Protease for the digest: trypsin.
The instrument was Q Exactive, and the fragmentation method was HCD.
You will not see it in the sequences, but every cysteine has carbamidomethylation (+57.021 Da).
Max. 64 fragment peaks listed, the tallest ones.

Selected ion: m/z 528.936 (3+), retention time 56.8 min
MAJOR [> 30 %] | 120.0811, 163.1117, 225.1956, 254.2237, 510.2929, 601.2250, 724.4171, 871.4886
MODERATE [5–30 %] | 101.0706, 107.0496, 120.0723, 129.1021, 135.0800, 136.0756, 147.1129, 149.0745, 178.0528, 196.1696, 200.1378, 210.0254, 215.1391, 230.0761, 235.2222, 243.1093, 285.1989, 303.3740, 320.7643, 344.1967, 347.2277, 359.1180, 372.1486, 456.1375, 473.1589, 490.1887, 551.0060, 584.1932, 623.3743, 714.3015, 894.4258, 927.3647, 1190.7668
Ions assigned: 147.1129 is y1 +K; 347.2277 is y3 +SI; 510.2929 is y4 +Y; 623.3743 is y5 +I; 724.4171 is y6 +T; 871.4886 is y7 +F; 230.0761 is b2 +DN; 359.1180 is b3 +E; 473.1589 is b4 +N; 714.3015 is b6 +QI; 129.1021 is y1-H2O; 456.1375 is b4-NH3; 584.1932 is b5-NH3; 215.1391 is internal-TI; 243.1093 is internal-NQ; 372.1486 is internal-ENQ; 101.0706 is imm(Q); 120.0811 is imm(F); 136.0756 is imm(Y)
Best hit: DNENQIFTIYSIK
Chance of being right: 99%
Bond coverage: 9 of 12 | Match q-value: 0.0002 | Measured neutral mass: 1583.786 Da